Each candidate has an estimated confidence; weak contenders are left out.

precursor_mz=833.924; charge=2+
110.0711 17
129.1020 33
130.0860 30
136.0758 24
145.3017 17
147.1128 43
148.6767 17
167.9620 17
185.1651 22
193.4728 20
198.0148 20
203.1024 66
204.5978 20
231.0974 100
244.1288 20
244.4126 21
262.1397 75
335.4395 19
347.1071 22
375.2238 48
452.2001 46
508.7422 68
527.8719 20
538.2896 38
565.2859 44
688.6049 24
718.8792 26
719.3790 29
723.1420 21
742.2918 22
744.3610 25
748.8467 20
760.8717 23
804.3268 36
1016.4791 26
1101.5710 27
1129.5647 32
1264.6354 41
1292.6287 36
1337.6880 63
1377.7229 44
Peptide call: unassigned
Observed mass: 1665.833 Da

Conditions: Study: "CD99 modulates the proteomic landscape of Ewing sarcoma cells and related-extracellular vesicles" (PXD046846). Source species: Homo sapiens. Conditions of this sample: strain: TC-71; material: extracellular vesicles from cell culture medium; health: Ewing sarcoma; medium: IMDM with 10% vesicle-depleted fetal bovine serum; time: 24 h conditioning; extract: RIPA lysate, tryptic digest. The digesting enzyme was trypsin. Spectra from Q Exactive.